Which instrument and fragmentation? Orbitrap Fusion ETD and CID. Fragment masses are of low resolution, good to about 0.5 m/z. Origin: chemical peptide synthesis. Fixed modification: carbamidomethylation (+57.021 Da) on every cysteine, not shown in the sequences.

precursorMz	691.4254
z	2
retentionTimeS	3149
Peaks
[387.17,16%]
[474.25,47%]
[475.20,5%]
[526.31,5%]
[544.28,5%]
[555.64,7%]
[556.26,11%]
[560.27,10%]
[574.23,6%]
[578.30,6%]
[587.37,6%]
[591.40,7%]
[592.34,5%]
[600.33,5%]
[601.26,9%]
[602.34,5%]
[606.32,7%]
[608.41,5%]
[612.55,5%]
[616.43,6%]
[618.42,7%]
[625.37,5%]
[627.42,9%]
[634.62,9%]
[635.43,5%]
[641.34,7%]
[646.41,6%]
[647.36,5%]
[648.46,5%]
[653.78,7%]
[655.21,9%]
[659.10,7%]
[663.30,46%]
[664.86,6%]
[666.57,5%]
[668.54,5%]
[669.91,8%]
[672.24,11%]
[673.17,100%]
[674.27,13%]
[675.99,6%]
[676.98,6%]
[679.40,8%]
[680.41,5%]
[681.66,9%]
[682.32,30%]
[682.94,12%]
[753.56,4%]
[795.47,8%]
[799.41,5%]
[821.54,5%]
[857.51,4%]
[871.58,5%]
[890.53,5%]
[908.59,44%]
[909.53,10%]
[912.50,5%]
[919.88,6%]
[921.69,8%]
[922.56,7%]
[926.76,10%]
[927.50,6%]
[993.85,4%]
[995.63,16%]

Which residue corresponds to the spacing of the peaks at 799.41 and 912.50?
The peaks are 113.09 apart, matching leucine or isoleucine (L/I) with residue mass 113.08.

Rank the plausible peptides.
ALLTAIVILSPDR (0.99)

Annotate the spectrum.
387.17 -> y3+; 474.25 -> y4+; 475.20 -> y4+ iso1; 587.37 -> y5+; 682.32 -> prec-H2O++; 795.47 -> b8+; 799.41 -> y7+; 890.53 -> b9-H2O+; 908.59 -> b9+; 909.53 -> b9+ iso1; 912.50 -> y8+; 995.63 -> b10+

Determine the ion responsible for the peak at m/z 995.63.
At m/z 995.63: b10+, corresponding to the first 10 residues (ALLTAIVILS), charge 1+.